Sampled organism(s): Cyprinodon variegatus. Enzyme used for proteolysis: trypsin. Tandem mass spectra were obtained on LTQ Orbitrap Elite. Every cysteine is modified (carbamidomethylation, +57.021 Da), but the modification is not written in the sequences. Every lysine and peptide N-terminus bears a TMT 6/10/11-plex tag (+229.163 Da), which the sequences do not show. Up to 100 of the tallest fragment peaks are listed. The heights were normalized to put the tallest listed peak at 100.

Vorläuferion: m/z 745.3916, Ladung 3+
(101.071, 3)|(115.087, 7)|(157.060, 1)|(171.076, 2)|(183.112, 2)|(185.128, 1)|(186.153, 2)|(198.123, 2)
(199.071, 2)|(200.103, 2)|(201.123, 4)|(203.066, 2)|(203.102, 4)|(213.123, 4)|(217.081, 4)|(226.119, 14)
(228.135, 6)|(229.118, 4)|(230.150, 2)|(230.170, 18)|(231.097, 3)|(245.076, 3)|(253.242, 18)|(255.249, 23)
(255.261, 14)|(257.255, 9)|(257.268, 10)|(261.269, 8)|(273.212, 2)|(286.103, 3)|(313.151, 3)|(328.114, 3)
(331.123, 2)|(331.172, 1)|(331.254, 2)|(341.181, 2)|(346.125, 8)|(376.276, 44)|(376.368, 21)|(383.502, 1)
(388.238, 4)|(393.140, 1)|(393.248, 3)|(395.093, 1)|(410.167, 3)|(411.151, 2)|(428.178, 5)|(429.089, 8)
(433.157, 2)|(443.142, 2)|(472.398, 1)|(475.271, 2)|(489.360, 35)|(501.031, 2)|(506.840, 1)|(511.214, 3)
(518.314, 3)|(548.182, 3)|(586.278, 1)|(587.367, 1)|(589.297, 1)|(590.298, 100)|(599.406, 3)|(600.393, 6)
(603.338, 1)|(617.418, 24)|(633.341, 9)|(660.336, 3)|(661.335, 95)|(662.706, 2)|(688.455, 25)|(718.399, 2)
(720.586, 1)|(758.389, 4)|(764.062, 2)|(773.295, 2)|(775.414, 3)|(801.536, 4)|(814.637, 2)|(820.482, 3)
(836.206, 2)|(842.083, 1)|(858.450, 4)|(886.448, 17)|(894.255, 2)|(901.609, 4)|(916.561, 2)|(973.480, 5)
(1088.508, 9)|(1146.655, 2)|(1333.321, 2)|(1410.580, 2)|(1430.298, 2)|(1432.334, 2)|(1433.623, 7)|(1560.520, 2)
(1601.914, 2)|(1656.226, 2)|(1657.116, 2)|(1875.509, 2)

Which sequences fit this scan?
ASSDAPQSDTEDLAQLK (confidence 99%)

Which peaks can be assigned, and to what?
101.071 is immonium Q, 185.128 is internal LA, 198.123 is internal PQ-CO, 199.071 is internal DT-H2O, 200.103 is internal AQ, 201.123 is internal DL-CO, 203.066 is internal SD, 203.102 is internal TE-CO, 217.081 is internal DT, 226.119 is internal PQ, 229.118 is internal DL, 230.170 is cleaved tag, 231.097 is internal TE, 245.076 is internal ED, 273.212 is a(1), 313.151 is internal PQS, 328.114 is internal DTE-H2O, 331.123 is internal QSD, 346.125 is internal DTE, 376.276 is y(1), 388.238 is b(2), 428.178 is internal PQSD, 433.157 is internal SDTE, 475.271 is b(3), 489.360 is y(2), 590.298 is b(4), 599.406 is y(3)-H2O, 600.393 is y(3)-NH3, 617.418 is y(3), 633.341 is a(5), 661.335 is b(5), 688.455 is y(4), 758.389 is b(6), 801.536 is y(5), 858.450 is a(7), 886.448 is b(7), 916.561 is y(6), 973.480 is b(8), 1088.508 is b(9), 1146.655 is y(8), 1433.623 is b(12)

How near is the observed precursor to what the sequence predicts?
Theoretical m/z 745.3899; mass error +2.2 ppm.

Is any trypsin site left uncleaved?
Zero missed sites.

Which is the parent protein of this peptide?
Ribosome binding protein 1a (A0A3Q2ECP7), residues 1051 to 1067 (not unique: other genes encoding it, 1).